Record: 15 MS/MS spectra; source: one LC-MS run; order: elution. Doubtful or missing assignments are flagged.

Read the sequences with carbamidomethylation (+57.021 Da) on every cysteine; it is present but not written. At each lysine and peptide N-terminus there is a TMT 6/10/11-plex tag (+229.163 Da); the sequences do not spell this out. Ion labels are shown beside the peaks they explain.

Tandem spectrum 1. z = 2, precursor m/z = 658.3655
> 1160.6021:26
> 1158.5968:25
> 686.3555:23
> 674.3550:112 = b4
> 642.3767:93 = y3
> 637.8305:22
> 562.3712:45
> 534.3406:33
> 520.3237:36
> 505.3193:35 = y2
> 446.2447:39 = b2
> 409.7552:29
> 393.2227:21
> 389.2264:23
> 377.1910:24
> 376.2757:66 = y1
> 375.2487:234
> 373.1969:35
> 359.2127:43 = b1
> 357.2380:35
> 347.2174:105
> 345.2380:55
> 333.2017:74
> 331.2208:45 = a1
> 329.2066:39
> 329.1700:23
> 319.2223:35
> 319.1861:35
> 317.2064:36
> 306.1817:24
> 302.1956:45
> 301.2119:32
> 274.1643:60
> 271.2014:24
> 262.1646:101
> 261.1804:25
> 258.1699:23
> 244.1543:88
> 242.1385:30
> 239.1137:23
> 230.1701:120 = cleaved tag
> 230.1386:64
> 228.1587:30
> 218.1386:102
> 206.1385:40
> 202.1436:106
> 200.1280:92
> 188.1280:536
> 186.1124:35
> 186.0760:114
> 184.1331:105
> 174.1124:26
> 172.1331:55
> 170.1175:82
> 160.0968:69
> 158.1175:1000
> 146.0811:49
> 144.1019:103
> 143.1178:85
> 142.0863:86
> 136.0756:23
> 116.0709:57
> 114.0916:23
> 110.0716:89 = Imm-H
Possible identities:
#1 ESIDHEK: fairly high, 90%

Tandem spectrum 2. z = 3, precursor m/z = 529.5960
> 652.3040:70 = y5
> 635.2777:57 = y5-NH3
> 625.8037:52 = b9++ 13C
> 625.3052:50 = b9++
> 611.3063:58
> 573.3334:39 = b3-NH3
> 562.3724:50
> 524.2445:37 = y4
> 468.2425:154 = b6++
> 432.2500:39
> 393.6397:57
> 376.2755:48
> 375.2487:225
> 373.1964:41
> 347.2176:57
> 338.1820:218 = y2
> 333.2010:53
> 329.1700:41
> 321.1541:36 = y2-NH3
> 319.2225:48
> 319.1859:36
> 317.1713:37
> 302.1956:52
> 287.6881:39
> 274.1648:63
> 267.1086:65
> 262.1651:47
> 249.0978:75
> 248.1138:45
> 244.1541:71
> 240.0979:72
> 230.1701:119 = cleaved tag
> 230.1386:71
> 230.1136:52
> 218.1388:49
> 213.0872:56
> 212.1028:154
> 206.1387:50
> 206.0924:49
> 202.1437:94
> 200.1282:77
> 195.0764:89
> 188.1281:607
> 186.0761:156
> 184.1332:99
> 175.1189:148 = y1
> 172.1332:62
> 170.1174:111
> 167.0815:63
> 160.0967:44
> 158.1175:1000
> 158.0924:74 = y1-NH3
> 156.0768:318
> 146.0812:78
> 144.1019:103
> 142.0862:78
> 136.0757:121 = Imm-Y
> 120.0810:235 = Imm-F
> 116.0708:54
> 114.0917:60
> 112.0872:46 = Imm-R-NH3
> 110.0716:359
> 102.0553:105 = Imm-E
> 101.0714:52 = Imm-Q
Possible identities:
#1 GFRTEDQGEYR: fairly high, 90%

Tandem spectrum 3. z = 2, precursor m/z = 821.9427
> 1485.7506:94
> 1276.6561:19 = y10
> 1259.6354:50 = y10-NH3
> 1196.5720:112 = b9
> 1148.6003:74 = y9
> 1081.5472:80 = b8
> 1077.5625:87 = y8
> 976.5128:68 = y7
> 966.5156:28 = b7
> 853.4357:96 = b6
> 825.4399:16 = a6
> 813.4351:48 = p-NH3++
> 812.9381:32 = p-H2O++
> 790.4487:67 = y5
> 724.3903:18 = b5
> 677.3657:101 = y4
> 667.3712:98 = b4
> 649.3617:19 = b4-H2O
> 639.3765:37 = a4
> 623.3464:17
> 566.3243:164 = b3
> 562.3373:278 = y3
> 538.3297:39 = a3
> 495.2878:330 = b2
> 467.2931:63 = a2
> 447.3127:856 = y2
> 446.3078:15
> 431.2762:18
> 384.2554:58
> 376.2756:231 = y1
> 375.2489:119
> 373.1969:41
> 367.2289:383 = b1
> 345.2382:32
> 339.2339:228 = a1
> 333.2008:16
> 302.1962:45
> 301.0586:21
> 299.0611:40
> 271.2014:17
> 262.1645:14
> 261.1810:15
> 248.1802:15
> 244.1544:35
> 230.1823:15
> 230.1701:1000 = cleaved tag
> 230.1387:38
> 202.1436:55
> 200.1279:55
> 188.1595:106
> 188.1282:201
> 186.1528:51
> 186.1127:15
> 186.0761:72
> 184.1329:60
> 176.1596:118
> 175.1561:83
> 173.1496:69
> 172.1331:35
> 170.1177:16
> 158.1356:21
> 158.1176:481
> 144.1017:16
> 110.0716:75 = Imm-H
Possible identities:
#1 HQATGELDDAK: high, 99%

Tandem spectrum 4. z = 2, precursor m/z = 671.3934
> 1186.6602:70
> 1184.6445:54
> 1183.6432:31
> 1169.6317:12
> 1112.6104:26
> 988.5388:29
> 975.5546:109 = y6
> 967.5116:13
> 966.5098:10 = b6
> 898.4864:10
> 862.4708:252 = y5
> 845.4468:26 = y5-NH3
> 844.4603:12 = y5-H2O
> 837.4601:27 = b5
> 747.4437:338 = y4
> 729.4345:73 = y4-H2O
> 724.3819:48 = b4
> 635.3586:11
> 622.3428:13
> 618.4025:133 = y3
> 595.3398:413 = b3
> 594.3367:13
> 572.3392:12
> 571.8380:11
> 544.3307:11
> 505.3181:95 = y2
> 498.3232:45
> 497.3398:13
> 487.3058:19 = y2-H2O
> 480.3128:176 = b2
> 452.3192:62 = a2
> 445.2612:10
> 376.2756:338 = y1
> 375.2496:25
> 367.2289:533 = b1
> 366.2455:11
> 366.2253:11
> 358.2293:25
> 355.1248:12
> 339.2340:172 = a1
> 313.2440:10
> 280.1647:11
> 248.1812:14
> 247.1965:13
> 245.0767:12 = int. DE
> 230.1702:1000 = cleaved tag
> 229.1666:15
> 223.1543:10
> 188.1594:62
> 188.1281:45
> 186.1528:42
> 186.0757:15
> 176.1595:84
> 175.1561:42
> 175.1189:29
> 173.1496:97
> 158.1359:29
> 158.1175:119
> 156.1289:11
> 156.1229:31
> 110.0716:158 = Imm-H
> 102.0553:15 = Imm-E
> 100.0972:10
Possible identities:
#1 HLDEIEK: low, 55%
#2 HLDEEIK: very low, 20%
#3 something else: very low, 25%

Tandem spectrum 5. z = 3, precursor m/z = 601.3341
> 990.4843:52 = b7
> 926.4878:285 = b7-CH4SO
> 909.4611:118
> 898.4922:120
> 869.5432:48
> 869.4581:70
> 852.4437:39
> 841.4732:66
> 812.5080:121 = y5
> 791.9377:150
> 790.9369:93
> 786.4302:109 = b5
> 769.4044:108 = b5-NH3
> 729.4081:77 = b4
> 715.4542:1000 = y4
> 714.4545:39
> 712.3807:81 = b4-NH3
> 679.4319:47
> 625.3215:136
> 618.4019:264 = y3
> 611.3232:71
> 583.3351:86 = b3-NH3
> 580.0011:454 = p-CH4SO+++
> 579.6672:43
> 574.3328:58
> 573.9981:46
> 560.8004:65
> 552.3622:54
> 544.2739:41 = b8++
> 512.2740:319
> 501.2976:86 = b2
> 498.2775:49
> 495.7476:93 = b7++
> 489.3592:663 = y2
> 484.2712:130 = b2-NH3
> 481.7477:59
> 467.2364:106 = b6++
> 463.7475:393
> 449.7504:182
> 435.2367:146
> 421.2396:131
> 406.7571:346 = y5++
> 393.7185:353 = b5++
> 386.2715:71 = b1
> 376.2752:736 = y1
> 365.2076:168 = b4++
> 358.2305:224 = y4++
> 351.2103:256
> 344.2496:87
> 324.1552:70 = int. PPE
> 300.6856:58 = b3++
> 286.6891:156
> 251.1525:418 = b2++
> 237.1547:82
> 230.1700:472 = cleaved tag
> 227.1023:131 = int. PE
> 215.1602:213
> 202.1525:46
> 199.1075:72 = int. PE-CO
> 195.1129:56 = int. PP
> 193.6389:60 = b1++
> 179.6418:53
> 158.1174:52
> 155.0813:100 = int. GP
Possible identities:
#1 RDVEGM(+15.99)GPPEIK: high, 99%

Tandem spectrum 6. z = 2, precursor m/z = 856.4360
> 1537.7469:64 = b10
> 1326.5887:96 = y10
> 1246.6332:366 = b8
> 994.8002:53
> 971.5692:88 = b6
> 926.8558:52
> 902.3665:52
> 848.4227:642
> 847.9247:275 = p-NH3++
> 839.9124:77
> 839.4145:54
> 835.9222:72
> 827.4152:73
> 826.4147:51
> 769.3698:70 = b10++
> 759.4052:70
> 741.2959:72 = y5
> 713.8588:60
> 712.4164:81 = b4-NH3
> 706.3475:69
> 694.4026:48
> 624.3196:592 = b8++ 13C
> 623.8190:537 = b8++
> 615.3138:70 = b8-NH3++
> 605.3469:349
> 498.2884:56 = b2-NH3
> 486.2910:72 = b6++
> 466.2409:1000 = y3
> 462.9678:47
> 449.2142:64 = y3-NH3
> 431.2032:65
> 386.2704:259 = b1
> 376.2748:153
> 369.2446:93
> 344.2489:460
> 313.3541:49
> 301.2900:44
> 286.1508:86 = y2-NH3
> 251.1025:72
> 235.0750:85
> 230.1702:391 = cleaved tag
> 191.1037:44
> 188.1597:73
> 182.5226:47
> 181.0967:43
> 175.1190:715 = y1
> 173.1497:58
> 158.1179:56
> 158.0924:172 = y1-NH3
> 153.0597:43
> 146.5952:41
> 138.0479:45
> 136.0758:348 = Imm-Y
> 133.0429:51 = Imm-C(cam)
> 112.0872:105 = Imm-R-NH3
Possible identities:
#1 RELTLECDYQR: fairly high, 90%

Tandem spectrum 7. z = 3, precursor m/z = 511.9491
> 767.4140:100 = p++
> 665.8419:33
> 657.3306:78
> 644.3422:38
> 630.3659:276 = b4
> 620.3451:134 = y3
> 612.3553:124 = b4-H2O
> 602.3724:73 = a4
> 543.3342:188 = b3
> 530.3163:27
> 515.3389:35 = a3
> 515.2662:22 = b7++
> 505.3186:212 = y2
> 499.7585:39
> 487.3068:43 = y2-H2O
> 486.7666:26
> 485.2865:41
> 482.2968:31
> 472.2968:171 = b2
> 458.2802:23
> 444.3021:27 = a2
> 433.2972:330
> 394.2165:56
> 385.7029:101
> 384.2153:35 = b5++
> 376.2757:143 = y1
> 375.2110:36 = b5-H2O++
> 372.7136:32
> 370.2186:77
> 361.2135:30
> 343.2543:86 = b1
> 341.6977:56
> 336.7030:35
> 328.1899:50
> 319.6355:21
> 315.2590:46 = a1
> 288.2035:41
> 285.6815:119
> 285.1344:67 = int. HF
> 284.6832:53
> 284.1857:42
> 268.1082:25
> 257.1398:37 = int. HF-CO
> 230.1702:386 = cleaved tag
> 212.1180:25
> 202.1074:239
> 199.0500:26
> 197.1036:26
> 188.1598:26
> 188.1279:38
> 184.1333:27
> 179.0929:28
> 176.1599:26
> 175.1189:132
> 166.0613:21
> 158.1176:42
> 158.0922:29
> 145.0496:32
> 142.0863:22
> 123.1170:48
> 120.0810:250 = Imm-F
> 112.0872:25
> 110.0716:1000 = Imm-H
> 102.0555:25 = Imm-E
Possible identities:
#1 LEASHFDEK: high, 99%

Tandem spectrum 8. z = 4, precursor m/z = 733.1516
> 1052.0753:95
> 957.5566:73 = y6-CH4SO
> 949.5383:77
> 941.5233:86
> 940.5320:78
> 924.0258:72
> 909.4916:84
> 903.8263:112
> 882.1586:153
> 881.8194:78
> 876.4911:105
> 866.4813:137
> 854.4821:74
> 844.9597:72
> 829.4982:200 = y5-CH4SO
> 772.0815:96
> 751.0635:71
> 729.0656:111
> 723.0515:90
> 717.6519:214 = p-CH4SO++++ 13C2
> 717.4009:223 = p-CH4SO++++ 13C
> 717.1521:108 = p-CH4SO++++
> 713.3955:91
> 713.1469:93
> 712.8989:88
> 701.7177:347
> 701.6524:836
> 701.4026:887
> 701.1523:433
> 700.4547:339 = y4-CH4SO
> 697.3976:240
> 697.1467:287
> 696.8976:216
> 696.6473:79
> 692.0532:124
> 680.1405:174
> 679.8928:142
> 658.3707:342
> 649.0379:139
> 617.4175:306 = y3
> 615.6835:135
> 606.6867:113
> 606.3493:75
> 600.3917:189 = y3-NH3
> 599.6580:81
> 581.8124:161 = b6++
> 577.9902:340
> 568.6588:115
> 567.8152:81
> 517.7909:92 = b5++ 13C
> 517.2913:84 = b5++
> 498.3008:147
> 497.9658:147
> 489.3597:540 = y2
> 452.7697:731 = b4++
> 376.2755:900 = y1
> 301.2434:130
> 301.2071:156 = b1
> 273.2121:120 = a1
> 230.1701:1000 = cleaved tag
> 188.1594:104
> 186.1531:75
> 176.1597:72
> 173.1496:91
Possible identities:
#1 AMKDEEKM(+15.99)ELQEM(+15.99)QLK: high, 98%

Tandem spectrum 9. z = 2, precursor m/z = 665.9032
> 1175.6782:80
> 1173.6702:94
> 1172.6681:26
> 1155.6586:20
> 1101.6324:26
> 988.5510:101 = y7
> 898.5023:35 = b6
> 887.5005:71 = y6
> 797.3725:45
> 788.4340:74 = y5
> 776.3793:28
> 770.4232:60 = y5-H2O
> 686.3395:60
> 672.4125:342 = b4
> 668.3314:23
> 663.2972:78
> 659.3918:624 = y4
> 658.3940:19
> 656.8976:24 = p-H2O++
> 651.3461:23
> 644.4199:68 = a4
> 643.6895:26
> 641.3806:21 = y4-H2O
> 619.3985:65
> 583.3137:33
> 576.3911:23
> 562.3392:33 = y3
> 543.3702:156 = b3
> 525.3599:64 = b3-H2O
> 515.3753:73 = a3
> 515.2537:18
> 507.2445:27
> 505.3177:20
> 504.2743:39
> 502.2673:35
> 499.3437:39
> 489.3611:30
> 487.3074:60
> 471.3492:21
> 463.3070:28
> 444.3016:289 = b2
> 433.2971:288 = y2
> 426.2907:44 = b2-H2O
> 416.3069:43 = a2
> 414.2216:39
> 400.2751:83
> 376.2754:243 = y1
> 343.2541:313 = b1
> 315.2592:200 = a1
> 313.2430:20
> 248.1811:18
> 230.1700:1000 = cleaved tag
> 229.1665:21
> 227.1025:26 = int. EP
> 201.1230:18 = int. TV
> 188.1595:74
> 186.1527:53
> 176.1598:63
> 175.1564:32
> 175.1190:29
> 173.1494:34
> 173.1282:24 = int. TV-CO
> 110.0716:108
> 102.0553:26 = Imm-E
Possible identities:
#1 LTVEPEGK: high, 99%

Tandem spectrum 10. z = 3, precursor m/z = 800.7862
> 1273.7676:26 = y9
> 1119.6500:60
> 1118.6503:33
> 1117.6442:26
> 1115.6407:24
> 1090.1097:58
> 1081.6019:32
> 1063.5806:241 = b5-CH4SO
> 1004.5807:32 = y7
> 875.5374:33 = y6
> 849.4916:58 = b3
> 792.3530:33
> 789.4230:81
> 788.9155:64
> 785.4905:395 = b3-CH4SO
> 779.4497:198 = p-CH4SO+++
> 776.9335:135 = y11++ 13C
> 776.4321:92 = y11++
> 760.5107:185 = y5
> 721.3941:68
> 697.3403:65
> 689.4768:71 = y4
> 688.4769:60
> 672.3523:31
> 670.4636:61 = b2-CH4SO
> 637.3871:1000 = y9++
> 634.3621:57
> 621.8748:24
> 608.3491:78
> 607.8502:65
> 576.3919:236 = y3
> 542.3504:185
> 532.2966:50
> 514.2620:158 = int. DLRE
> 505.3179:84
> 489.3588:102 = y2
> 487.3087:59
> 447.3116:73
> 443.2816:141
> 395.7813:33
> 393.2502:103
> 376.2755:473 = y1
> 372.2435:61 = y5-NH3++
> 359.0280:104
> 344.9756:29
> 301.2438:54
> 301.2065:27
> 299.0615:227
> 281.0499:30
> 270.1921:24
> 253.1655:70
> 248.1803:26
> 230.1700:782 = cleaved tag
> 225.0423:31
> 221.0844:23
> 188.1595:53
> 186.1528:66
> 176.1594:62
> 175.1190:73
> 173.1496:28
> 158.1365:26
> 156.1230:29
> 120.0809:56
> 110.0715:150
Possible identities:
#1 M(+15.99)KDYDLREDAISIK: high, 99%

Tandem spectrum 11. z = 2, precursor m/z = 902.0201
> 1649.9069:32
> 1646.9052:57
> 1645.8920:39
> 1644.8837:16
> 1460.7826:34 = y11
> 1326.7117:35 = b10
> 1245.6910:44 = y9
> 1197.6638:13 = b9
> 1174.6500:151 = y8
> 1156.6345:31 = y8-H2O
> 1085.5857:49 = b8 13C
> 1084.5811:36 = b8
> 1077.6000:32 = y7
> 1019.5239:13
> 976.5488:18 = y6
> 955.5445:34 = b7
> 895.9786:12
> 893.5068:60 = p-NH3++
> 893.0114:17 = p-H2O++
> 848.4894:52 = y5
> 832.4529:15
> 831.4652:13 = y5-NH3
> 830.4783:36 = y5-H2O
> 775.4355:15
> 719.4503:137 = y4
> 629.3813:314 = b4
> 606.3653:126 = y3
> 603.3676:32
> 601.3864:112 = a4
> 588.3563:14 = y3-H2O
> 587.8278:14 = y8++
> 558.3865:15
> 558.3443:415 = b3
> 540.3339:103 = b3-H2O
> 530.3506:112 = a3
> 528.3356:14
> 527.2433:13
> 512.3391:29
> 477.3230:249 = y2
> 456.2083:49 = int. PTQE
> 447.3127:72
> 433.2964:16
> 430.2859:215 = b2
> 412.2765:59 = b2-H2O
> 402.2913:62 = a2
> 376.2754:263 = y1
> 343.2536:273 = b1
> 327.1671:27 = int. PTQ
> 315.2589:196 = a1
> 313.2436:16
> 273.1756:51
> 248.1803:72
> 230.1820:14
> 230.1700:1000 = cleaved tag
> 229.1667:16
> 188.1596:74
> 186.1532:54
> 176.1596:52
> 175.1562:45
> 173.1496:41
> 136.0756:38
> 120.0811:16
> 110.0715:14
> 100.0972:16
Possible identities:
#1 LSQAPTQELETK: high, 99%

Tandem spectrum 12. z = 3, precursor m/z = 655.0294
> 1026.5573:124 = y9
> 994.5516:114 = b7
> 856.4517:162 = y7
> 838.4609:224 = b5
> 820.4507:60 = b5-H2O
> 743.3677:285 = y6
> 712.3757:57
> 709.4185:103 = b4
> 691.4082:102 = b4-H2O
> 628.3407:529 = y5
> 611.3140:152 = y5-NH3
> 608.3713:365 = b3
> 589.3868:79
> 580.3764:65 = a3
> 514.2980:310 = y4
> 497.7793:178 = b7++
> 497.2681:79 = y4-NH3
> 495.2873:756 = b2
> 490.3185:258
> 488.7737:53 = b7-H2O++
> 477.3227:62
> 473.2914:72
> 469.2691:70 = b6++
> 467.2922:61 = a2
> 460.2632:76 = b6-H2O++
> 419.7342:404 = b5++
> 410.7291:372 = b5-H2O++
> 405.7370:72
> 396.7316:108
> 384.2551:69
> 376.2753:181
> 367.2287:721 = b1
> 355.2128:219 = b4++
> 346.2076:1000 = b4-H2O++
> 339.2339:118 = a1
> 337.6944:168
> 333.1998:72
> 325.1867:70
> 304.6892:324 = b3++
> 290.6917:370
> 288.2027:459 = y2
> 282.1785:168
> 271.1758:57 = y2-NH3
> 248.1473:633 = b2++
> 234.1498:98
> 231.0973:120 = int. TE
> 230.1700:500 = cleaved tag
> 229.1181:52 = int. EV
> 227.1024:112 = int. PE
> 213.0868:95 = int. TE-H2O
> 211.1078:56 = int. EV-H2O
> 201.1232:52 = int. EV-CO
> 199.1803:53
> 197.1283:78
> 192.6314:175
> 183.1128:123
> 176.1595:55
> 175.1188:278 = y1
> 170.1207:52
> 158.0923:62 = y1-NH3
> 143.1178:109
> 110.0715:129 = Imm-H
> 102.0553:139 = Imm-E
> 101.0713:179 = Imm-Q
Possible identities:
#1 HQLTEVGLLDNPELR: high, 99%

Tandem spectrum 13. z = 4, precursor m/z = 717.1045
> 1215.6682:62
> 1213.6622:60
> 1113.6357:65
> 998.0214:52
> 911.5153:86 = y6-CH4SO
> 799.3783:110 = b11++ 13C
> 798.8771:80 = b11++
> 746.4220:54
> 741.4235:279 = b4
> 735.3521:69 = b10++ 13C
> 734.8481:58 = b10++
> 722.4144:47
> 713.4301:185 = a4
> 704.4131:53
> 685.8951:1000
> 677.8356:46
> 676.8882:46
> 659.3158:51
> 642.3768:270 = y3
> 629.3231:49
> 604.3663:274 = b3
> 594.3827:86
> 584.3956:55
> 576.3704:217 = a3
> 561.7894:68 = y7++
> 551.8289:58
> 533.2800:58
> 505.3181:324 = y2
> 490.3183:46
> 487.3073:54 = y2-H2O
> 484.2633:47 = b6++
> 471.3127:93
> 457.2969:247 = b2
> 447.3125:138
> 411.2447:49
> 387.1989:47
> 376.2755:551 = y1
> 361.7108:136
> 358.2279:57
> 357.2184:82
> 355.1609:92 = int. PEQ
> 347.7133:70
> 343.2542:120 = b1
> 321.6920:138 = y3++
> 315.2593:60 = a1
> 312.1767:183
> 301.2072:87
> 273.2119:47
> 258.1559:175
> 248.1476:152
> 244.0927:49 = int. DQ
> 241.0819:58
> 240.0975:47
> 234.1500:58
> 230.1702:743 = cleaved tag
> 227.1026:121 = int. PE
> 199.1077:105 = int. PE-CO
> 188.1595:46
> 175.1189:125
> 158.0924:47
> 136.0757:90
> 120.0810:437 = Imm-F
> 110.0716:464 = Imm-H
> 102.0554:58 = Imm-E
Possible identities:
#1 LNFHPEQEEDQFFSM(+15.99)VHEK: high, 99%

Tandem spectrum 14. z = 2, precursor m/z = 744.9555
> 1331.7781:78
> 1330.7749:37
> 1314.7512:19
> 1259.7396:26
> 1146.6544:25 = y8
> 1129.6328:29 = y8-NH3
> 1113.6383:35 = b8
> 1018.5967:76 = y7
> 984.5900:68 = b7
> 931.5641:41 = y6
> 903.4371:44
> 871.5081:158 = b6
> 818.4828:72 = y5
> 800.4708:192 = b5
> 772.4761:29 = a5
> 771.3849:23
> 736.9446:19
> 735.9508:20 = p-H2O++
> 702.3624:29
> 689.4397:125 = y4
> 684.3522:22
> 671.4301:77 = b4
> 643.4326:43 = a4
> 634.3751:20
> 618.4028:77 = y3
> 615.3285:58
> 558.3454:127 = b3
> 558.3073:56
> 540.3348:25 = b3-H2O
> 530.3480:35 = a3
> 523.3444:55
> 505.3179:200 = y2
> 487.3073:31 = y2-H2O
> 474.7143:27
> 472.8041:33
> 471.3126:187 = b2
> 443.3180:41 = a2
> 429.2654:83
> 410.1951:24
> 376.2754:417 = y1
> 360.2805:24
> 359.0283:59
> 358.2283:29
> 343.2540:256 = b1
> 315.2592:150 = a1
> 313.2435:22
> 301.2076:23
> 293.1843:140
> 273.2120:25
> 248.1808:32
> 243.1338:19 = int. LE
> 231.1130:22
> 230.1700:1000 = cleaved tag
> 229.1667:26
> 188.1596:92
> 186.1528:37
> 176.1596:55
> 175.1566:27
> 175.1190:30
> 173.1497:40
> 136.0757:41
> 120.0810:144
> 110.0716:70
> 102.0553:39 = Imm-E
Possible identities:
#1 LQSLEAIEK: high, 99%

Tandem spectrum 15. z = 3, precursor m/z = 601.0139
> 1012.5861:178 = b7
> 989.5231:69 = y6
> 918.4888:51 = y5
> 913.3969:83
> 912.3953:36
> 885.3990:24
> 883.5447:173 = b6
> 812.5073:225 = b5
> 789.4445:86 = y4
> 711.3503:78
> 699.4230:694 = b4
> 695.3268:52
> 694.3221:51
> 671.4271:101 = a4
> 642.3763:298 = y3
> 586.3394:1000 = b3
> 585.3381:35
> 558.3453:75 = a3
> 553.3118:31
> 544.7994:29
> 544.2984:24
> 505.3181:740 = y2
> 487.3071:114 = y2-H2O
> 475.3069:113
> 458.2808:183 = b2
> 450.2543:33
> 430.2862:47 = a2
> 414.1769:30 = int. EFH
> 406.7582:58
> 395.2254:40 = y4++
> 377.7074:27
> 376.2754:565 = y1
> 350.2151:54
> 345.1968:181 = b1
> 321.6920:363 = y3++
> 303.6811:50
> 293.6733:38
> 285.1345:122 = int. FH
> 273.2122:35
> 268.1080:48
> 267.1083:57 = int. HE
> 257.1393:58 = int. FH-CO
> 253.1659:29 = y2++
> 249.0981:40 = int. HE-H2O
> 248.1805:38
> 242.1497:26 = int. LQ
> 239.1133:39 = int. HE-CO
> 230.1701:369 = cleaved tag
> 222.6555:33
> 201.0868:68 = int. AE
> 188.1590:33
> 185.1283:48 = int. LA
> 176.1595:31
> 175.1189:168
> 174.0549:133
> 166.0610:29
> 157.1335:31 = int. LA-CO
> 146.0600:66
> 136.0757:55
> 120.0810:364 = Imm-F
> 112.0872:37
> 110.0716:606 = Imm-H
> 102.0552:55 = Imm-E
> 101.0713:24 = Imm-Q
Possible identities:
#1 DLQILAEFHEK: high, 99%

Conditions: The sample originates from Mus musculus. Sample details: strain: C57BL/6 background; material: tibialis anterior muscle; health: mixed: healthy and Duchenne muscular dystrophy models; multiplexed genotypes: wild type, mdx, mdx52 (3 mice each); fraction: IEF fraction 58. The peptides come from proteins digested with trypsin. MS2 spectra: HCD, acquired on Q Exactive.